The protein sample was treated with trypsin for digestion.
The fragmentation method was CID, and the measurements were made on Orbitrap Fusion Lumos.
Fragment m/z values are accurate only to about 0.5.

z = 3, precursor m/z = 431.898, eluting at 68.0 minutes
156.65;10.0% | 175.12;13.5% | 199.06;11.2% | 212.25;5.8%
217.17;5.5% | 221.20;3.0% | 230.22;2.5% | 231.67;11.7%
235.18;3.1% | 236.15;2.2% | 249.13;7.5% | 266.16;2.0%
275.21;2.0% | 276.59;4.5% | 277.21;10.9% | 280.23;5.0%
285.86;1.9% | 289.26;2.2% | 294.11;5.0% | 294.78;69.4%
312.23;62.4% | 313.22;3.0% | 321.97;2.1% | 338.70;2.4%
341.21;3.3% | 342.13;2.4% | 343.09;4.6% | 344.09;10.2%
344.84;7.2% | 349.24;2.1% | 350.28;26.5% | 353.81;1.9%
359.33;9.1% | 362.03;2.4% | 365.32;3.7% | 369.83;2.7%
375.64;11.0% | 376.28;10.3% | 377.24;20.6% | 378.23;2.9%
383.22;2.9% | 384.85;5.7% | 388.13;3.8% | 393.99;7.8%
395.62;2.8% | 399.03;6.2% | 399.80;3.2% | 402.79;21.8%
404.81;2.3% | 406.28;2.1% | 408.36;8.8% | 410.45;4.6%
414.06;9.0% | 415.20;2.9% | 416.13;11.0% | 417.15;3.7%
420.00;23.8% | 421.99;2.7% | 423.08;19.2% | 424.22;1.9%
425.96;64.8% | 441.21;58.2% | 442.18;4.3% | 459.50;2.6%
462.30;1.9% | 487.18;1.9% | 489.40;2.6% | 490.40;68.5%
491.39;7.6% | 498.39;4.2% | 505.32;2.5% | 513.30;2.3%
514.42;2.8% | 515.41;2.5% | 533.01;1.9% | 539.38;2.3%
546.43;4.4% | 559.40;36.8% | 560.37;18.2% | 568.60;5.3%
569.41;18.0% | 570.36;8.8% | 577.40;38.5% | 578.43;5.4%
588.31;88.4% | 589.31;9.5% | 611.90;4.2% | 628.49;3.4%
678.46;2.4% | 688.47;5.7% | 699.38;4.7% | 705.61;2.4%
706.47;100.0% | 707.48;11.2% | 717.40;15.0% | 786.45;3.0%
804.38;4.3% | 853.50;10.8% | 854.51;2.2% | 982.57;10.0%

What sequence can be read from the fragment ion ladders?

The precursor appears at m/z 431.898 with charge 3+; its neutral mass is 1292.672 Da.

y series, C-terminal residue first, counted from water plus a proton (19.018):
y1 175.12: +156.10 = R
y2 312.23: +137.11 = H
y3 441.21: +128.98 = E
y4 588.31: +147.10 = F
y5 717.40: +129.09 = E
y6 804.38: +86.98 = S
Subtract the last y ion from the whole peptide (MH+): 489.30 = a gap that may be E + M, or F + L/I, or L/I + M(+15.99), or P + Y, after taking off the terminal +229.16 (this step gives no order)

b ions read from the N-terminal end; the starting point is a proton (1.007):
b1 377.24: +376.23 = F with the terminal +229.16
b2 490.40: +113.16 = L/I
b3 577.40: +87.00 = S
b4 706.47: +129.07 = E
b5 853.50: +147.03 = F
b6 982.57: +129.07 = E
How far from the last b ion to MH+ minus water? 293.10 = a gap that may be H + R (this step gives no order)

The match is the peptide [TMT6plex]-FISEFEHR. Its calculated mass is 1292.672 Da. Caveat: nothing in these steps tells L from I.

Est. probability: 99%
Peak assignments:
mz,ion
156.65,y2^2
175.12,y1
294.78,y4^2
312.23,y2
349.24,a1
350.28,y5-H2O^2
359.33,y5^2
377.24,b1
378.23,b1+i
402.79,y6^2
425.96,precursor-H2O^3
441.21,y3
442.18,y3+i
490.40,b2
491.39,b2+i
559.40,b3-H2O
577.40,b3
578.43,b3+i
588.31,y4
589.31,y4+i
688.47,b4-H2O
706.47,b4
707.48,b4+i
717.40,y5
804.38,y6
853.50,b5
854.51,b5+i
982.57,b6